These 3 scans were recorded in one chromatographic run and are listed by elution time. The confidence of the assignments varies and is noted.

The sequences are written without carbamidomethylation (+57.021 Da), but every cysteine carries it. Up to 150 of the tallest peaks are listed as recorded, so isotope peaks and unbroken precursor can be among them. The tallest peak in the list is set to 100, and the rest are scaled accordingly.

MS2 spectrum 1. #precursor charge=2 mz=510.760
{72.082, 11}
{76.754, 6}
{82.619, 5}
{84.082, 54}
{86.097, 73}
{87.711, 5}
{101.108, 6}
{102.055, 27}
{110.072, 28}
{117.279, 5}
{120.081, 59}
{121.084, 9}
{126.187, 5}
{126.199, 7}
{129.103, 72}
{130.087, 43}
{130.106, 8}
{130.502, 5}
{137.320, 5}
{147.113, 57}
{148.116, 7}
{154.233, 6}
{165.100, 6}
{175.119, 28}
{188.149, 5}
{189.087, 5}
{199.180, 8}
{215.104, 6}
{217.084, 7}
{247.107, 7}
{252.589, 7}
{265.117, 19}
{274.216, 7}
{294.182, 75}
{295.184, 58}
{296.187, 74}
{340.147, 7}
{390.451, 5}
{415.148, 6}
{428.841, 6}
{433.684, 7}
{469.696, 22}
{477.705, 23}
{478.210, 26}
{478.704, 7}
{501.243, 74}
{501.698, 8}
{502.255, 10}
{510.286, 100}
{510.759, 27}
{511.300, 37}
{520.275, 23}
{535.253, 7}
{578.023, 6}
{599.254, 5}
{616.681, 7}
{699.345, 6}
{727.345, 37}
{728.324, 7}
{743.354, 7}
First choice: SAARDPEFK
P(correct): 0.45
Also possible: other (0.55)
What each peak is: y2 (294.182), b5 (501.243), y1-H2O (129.103), immonium F (120.081), y1 (147.113), immonium K-NH3 (84.082), y1-NH3 (130.087), b7 (727.345), immonium E (102.055), precursor²⁺ (510.759), y4 (520.275), immonium F isotope (121.084), y1-H2O isotope (130.106), y1 isotope (148.116), a7 (699.345), immonium K (101.108)

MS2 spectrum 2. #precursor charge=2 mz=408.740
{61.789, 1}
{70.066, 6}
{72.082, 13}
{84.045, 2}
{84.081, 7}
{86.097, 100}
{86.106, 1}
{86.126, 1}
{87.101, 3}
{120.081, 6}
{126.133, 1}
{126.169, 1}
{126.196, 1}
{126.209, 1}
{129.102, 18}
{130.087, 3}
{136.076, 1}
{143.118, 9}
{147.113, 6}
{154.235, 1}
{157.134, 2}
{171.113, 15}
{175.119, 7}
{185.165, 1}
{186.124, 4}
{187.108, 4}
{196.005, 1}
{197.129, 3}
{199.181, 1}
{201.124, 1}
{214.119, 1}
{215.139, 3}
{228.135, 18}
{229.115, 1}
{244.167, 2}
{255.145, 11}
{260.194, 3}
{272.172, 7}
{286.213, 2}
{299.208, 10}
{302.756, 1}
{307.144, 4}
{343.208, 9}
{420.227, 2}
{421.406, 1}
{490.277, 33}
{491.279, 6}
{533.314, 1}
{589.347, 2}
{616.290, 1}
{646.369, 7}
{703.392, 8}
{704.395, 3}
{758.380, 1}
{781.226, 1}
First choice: LGGVFAPR
P(correct): 0.90
Elemental formula: C38H61N11O9
What each peak is: immonium L/I (86.097), y4 (490.277), b3 (228.135), b2 (171.113), immonium V (72.082), y2-NH3 (255.145), a2 (143.118), y3 (343.208), y7 (703.392), y6 (646.369), y2 (272.172), y1 (175.119), y4 isotope (491.279), immonium P (70.066), immonium F (120.081), immonium L/I isotope (87.101), y7 isotope (704.395), y5 (589.347), int GGV (214.119)

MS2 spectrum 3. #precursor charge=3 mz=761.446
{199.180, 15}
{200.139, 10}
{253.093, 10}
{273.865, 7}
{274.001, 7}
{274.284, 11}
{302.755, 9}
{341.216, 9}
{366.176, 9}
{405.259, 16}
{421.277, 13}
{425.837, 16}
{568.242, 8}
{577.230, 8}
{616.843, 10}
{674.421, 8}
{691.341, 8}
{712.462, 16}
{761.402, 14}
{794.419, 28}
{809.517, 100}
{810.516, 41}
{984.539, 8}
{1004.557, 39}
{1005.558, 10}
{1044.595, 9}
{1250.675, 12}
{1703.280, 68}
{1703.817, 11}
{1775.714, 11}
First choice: LLGLMHEPLLDQLPPLIELK
P(correct): 0.90
Elemental formula: C107H180N24O28S
What each peak is: y7 (809.517), y7 isotope (810.516), b9 (1004.557), b7 (794.419), y7²⁺ (405.259), y6 (712.462), a2 (199.180), b9 isotope (1005.558), b11²⁺ (616.843)

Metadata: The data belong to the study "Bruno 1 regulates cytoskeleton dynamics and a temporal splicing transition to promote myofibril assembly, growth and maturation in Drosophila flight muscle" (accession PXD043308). The biological source of the sample is Drosophila melanogaster. Recorded for this sample: material: flight muscle. The sample was digested using trypsin. Spectra from Q Exactive HF, fragmentation method HCD.